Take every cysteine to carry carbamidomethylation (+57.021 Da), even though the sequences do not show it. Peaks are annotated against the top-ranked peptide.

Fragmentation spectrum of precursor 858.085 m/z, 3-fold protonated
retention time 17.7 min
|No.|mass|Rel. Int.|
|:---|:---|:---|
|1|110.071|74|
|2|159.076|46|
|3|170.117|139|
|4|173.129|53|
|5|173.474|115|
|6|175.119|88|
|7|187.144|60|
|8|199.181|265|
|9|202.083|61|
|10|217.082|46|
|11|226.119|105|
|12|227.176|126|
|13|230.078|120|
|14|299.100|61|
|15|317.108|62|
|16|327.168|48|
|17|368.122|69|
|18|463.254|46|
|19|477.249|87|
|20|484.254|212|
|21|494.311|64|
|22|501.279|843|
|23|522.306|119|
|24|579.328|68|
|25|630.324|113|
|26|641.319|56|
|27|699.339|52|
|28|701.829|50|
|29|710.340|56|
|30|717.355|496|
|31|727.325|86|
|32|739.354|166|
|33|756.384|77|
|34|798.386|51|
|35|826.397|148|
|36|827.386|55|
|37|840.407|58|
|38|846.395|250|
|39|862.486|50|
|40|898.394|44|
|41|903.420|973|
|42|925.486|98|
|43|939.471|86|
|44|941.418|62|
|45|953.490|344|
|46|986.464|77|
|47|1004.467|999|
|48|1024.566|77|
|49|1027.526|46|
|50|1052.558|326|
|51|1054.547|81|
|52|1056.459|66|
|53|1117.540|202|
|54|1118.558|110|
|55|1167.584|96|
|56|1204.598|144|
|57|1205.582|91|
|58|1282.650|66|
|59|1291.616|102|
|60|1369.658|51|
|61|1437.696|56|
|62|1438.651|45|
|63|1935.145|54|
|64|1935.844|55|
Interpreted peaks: y1 175.119, y4 501.279, y5 630.324, y6 717.355, y7 846.395, y8 903.420, y9 1004.467, y12 1291.616, b2 227.176, b5 522.306, b6 579.328, b7 739.354, b8 953.490, b8++ 477.249, b9 1052.558, b10 1167.584, b11++ 641.319, y4-NH3 484.254, y6-H2O 699.339, y9-H2O 986.464, b13-H2O 1437.696, a2 199.181, a5 494.311, a9 1024.566, internal-SA 159.076, internal-NS 202.083, internal-ES 217.082, internal-PQ 226.119, internal-DN 230.078, internal-DNS-H2O 299.100, internal-DNS 317.108, internal-PQT 327.168, imm. H 110.071
Ranked matches: {"IISAHGCK(+86.04)VDNSSLTGESEPQTR": 0.90}
Modified residues: hydroxyisobutyrylation on K8 | Molecular formula: C105H174N32O41S | Monoisotopic mass: 2571.2235 Da | Explained intensity: 73% | Cleavages seen: 15 of 22 | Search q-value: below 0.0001 | Protein: Sodium/potassium-transporting ATPase subunit alpha-3 (Atp1a3, Q6PIC6) | Species: Mus musculus | Precursor neutral mass: 2571.233 Da | Stretches of unproven order: S3-H5, S12-L14, P20-T22

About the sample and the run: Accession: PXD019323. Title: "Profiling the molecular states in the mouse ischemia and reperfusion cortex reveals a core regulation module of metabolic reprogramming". The biological material was derived from Mus musculus. The protein sample was treated with trypsin for digestion. For these measurements the instrument was Q Exactive Plus and fragmentation was done by HCD.